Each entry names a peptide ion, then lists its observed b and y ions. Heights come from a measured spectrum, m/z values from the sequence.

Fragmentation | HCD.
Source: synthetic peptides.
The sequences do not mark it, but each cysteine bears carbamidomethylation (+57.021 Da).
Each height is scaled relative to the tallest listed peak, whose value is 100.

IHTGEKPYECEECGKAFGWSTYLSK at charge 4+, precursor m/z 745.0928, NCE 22
147.113 4 y1
234.145 7 y2
251.150 100 b2
347.229 2 y3
352.198 15 b3
463.740 2 b8^2+
510.292 2 y4
528.261 7 b9^2+
538.262 3 b5
580.293 3 y10^2+
608.277 2 b10^2+
611.340 3 y5
630.610 7 b16^3+
644.340 2 y11^2+
672.798 5 b11^2+
679.633 10 b17^3+
698.372 8 y6
698.640 2 b18^3+
737.319 12 b12^2+
752.866 6 y13^2+
771.338 6 y19^3+
817.388 7 y14^2+
845.845 3 b14^2+
884.451 5 y7
909.740 86 y23^3+
941.473 10 y8
945.411 3 b16^2+
955.427 4 y24^3+
961.924 6 y16^2+
1026.446 2 y17^2+
1088.541 5 y9
1156.504 6 y19^2+
1159.578 5 y10

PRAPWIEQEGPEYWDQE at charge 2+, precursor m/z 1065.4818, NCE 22
254.161 16 b2
276.119 21 y2
325.198 15 b3
391.146 14 y3
577.225 29 y4
608.330 14 b5
695.841 6 b12^2+
721.414 29 b6
740.289 18 y5
777.373 16 b13^2+
850.457 22 b7
870.412 34 b14^2+
927.926 100 b15^2+
966.384 18 y7
978.516 19 b8
991.955 66 b16^2+
1016.955 2 y16^2+
1023.405 35 y8
1107.558 39 b9
1152.448 8 y9
1164.580 16 b10
1280.507 9 y10
1390.675 17 b12
1409.549 6 y11
1522.633 2 y12
1553.738 18 b13
1739.818 6 b14
1805.765 3 y14
1854.845 7 b15
1876.802 4 y15

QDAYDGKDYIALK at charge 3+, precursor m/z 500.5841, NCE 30
147.113 58 y1
244.093 9 b2
260.197 28 y2
315.130 3 b3
331.234 38 y3
425.755 13 y7^2+
444.318 22 y4
454.266 100 y8^2+
511.779 85 y9^2+
593.220 2 b5
593.311 68 y10^2+
607.381 33 y5
628.830 49 y11^2+
686.343 27 y12^2+
722.408 67 y6
850.503 3 y7
907.525 16 y8
1022.552 20 y9